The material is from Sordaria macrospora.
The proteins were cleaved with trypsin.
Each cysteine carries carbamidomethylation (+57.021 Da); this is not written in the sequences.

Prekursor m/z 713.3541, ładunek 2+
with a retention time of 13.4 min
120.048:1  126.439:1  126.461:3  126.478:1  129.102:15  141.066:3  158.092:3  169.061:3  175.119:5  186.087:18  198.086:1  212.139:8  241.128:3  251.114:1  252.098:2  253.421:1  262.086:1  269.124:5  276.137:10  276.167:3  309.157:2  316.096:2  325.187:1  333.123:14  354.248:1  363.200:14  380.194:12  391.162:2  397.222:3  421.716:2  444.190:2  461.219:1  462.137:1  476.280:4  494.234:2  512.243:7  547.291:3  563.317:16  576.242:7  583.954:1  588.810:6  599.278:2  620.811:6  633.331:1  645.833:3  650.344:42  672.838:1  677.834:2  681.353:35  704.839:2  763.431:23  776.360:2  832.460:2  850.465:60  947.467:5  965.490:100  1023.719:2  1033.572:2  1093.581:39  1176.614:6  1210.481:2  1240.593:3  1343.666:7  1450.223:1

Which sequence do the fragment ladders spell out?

Precursor m/z 713.3541, charge 2+, neutral mass 1424.694 Da.

y series, C-terminal end first, starting from the mass of water plus a proton (19.018):
y1 175.119: +156.101 = R
y2 276.167: +101.048 = T
y3 363.200: +87.033 = S
y4 476.280: +113.080 = L/I
y5 563.317: +87.037 = S
y6 650.344: +87.027 = S
y7 763.431: +113.087 = L/I
y8 850.465: +87.034 = S
y9 965.490: +115.025 = D
y10 1093.581: +128.091 = K
Remainder from the last y ion to MH+: 332.12 = a stretch of undetermined residues

Starting from a proton (1.007), the b series reads from the N-terminus:
b2 186.087: +185.080 = a mass that would fit A + N, or G + Q
b3 333.123: +147.036 = M(+15.99)
b4 461.219: +128.096 = K
b5 576.242: +115.023 = D
b7 776.360: +200.118 = a mass that would fit L/I + S, or T + V

These singly charged ions give only part of the sequence: [gap 185.080]M[Oxidation]KDSLSSLSTR. I and L are not distinguished.

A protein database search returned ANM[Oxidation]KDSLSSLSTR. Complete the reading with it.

185.080: AN, 185.080 by calculation
Total: 1424.693 Da calculated, 1424.694 Da from the precursor.

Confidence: confident
Labelled peaks:
y9: 965.490
y8: 850.465
y6: 650.344
y10: 1093.581
parent-CH4SO++: 681.353
y7: 763.431
b2: 186.087
y5: 563.317
b3: 333.123
y3: 363.200
int. M[Oxidation]K: 276.137
b5: 576.242
b5-CH4SO: 512.243
y11-CH4SO++: 588.810
y11++: 620.811
y11-CH4SO: 1176.614
y9-H2O: 947.467
y1: 175.119
b3-CH4SO: 269.124
y4: 476.280
y2: 276.167
y12-CH4SO++: 645.833
a2: 158.092
b4-CH4SO: 397.222
b2-NH3: 169.061
y10++: 547.291
parent-NH3++: 704.839
int. M[Oxidation]KD: 391.162
b3-NH3: 316.096
y8-H2O: 832.460
b6-CH4SO: 599.278
b4-NH3: 444.190
y12++: 677.834
b7: 776.360
b4: 461.219
y6-NH3: 633.331
int. NM[Oxidation]: 262.086